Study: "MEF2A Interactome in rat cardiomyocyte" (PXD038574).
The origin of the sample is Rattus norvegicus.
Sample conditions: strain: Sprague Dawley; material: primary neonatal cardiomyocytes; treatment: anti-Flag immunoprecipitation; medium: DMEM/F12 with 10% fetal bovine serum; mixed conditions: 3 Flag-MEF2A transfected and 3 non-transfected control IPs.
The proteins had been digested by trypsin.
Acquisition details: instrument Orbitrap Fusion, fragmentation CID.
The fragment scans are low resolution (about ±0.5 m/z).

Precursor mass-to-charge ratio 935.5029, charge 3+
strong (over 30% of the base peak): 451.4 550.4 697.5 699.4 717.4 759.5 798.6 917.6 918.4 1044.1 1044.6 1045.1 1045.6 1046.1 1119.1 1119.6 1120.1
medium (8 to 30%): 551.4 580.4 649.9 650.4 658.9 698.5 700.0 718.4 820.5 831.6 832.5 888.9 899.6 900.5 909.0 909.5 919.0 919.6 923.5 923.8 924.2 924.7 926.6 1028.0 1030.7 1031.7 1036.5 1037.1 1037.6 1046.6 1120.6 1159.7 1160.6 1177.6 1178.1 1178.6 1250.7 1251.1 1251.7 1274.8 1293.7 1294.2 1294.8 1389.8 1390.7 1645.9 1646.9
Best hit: [iTRAQ8plex]-EILVGDVGQTVDDPYTTFVK[iTRAQ8plex] - 0.99
Formula: C113[13C]14H202N28[15N]2O40
Calculated monoisotopic mass: 2803.5105 Da
Mass error: -8.4 ppm
Share of listed intensity explained: 38%
Cleavages seen: 11 of 19
Neutral mass: 2803.487 Da
Fragment annotation:
| m/z | ion |
|---|---|
| 451.4 | y1 |
| 550.4 | y2 |
| 697.5 | y3 |
| 798.6 | y4 |
| 899.6 | y5 |
| 1159.7 | y7 |
| 580.4 | y7²⁺ |
| 1274.8 | y8 |
| 1389.8 | y9 |
| 759.5 | b4 |
| 1030.7 | b7 |
| 658.9 | b10²⁺ |
| 1645.9 | b13 |
| 1177.6 | b19²⁺ |
| 649.9 | b10-H2O²⁺ |
| 699.4 | b11-H2O²⁺ |
| 1119.1 | b18-H2O²⁺ |
| 551.4 | y2 M+1 |
| 698.5 | y3 M+1 |
| 900.5 | y5 M+1 |
| 1031.7 | b7 M+1 |
| 1160.6 | y7 M+1 |
| 1390.7 | y9 M+1 |
| 1646.9 | b13 M+1 |